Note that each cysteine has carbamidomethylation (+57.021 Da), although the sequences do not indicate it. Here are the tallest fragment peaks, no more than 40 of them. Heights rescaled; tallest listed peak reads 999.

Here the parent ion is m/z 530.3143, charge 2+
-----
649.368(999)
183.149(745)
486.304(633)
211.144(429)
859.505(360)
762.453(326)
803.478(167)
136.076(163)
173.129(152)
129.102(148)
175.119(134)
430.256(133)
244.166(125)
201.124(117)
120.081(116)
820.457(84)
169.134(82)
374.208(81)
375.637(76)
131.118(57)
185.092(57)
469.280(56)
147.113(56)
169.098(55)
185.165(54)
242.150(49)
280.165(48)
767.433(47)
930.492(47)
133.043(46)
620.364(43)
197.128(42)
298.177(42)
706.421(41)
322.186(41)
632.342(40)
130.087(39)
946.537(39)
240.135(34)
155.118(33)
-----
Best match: LSPIYPTLR
Confidence: firm, 99%
PTMs: none
Formula: C50H82N12O13
Calculated mass: 1058.6124 Da
Mass error: +1.5 ppm
Bonds covered: 6 of 8
Order taken from the database: P6-L8
Ions assigned:
m/z 175.119: y1
m/z 486.304: y4
m/z 649.368: y5
m/z 762.453: y6
m/z 859.505: y7
m/z 430.256: y7^2
m/z 946.537: y8
m/z 201.124: b2
m/z 298.177: b3
m/z 469.280: y4-NH3
m/z 632.342: y5-NH3
m/z 280.165: b3-H2O
m/z 173.129: a2
m/z 183.149: internal PI-CO
m/z 185.092: internal SP
m/z 211.144: internal PI
m/z 374.208: internal PIY
m/z 136.076: imm Y

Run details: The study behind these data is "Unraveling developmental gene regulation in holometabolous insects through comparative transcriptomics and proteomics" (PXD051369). Taxon: Bombyx mori. Sample details: material: whole animal; time: egg, freshly laid (white); stage: egg. Proteolytic enzyme: trypsin. Mass spectrometer Orbitrap Exploris 480, fragmentation HCD.